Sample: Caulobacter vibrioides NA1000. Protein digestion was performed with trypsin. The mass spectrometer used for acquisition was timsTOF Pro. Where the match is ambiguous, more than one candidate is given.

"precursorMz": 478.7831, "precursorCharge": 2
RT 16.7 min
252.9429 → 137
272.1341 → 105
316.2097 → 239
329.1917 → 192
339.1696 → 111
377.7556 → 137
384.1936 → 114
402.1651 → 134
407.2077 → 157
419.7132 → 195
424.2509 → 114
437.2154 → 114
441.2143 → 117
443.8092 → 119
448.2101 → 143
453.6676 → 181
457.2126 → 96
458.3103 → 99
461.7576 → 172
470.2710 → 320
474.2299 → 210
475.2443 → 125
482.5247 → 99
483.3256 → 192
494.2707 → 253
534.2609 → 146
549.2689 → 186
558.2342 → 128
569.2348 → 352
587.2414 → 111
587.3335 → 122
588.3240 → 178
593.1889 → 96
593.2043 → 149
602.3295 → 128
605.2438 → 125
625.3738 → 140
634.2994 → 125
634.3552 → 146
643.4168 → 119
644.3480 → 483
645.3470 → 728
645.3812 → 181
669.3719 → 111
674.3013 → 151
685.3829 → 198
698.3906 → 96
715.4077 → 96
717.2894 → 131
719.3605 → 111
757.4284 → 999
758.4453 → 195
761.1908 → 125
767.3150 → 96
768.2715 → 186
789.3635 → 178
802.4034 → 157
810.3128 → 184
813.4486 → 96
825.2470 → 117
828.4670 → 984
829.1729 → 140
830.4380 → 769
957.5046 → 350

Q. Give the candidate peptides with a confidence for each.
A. KALGLGQGGR
Match confidence: very high, 99%

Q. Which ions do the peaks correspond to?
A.
757.4284: y(8)
828.4670: y(9)
644.3480: y(7)
470.2710: precursor-NH3^2+
483.3256: b(5)
587.3335: y(6)
272.1341: y(3)-NH3
457.2126: y(5)-NH3